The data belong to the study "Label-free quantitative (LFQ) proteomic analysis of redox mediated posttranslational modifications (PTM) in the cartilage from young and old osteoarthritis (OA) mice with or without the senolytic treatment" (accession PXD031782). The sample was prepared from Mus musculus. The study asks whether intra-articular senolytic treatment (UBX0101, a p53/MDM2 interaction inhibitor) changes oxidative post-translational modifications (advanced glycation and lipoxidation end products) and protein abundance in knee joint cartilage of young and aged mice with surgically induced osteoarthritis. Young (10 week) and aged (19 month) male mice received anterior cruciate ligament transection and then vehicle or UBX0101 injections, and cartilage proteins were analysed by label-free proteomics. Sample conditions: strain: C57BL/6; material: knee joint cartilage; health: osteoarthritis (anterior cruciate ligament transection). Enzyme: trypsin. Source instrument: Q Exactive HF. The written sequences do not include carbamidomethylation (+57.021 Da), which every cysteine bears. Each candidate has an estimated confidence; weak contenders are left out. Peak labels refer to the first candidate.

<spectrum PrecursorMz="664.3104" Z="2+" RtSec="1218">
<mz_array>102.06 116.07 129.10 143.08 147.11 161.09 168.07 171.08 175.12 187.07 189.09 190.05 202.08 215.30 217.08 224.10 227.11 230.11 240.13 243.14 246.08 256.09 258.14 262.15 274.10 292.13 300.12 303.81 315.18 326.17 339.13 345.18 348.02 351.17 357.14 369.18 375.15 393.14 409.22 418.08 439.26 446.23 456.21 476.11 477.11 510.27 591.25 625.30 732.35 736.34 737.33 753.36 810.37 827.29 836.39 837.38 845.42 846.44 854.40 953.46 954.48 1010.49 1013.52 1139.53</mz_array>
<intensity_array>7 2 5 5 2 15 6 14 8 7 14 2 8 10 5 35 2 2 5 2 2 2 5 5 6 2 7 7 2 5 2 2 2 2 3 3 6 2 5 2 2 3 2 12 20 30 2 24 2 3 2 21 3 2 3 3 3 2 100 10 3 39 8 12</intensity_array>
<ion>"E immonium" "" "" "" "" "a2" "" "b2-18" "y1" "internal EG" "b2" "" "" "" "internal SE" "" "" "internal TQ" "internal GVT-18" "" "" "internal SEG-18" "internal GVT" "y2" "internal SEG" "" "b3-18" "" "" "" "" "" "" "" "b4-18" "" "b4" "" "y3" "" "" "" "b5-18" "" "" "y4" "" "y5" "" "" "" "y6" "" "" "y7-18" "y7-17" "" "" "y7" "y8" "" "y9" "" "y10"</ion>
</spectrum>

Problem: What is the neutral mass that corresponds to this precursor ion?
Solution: Subtract 1.00728 from the m/z and multiply the result by 2: 1326.606 Da.

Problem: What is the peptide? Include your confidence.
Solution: TSEGVTQDTFSR
Reliability: secure
Alternative assignments: none